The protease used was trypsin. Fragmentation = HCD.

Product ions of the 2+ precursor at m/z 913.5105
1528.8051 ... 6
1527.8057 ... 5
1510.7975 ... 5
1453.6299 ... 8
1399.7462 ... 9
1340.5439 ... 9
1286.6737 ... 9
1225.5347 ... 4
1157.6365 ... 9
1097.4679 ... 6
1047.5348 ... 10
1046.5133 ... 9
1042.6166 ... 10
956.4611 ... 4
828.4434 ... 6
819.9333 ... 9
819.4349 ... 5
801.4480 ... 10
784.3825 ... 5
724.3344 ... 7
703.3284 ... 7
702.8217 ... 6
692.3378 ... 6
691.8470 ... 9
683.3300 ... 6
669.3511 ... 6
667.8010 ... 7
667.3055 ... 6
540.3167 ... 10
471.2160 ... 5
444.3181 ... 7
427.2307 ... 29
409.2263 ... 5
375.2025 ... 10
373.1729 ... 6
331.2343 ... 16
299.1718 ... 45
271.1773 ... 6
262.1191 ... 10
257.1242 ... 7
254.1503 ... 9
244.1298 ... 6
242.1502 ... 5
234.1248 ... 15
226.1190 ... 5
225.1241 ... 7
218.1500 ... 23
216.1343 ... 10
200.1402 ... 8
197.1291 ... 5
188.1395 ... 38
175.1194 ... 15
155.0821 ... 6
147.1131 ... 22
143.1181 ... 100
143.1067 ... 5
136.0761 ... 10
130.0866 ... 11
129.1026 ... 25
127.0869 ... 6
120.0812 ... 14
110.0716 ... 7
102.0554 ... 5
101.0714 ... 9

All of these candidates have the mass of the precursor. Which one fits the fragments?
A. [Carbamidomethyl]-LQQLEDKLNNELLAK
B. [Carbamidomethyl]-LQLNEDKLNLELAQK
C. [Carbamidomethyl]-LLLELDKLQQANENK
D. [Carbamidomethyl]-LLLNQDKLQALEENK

A ([Carbamidomethyl]-LQQLEDKLNNELLAK).

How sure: 85%
Peak identities:
101.07 imm(Q)
102.06 imm(E)
129.10 y1-H2O
130.09 y1-NH3
143.12 a1
147.11 y1
200.14 y2-H2O
216.13 internal DK-CO
218.15 y2
242.15 internal QL
244.13 internal DK
257.12 internal QQ
271.18 a2
299.17 b2
331.23 y3
373.17 internal EDK
427.23 b3
444.32 y4
471.22 internal LNNE
540.32 b4
669.35 b5
683.33 b11-NH3^2+
691.85 b11^2+
784.38 b6
801.45 y7
819.93 y14-NH3^2+
828.44 y14^2+
1042.62 y9
1510.80 y13-NH3